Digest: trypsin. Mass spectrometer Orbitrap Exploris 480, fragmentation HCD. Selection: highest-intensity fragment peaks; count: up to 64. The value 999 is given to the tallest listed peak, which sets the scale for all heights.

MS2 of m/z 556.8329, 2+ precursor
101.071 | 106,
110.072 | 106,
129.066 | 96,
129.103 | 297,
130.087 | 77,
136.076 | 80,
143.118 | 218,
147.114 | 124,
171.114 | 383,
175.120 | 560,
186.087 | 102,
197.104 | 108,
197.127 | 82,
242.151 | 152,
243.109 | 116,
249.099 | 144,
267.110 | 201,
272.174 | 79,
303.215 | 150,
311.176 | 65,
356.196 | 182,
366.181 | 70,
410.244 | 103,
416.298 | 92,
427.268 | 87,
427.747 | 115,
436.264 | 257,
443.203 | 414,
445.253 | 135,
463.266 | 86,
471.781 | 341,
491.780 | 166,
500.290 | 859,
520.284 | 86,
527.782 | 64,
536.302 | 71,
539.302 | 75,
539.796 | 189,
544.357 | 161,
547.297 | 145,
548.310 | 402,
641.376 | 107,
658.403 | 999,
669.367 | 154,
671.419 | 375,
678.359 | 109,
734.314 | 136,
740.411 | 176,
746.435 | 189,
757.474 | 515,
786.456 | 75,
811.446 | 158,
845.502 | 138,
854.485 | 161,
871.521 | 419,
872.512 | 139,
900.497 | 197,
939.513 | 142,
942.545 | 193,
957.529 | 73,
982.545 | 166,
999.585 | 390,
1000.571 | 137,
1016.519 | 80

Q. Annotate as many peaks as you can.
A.
* 101.071 = immonium Q
* 129.066 = GA internal
* 143.118 = a2
* 171.114 = b2
* 175.120 = y1
* 186.087 = AN internal
* 242.151 = b3
* 243.109 = NQ internal
* 303.215 = y2
* 356.196 = b4
* 416.298 = y3
* 427.747 = y7-NH3(2+)
* 436.264 = y7(2+)
* 463.266 = y8-NH3(2+)
* 471.781 = y8(2+)
* 491.780 = y9-NH3(2+)
* 500.290 = y9(2+)
* 544.357 = y4
* 548.310 = precursor-NH3(2+)
* 641.376 = y5-NH3
* 658.403 = y5
* 757.474 = y6
* 854.485 = y7-NH3
* 871.521 = y7
* 942.545 = y8
* 982.545 = y9-NH3
* 999.585 = y9

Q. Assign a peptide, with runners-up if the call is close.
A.
* LGANVNQLKR: 99%

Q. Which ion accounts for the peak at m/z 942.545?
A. That peak, m/z 942.545, is y8: the last 8 residues (ANVNQLKR), charge 1+.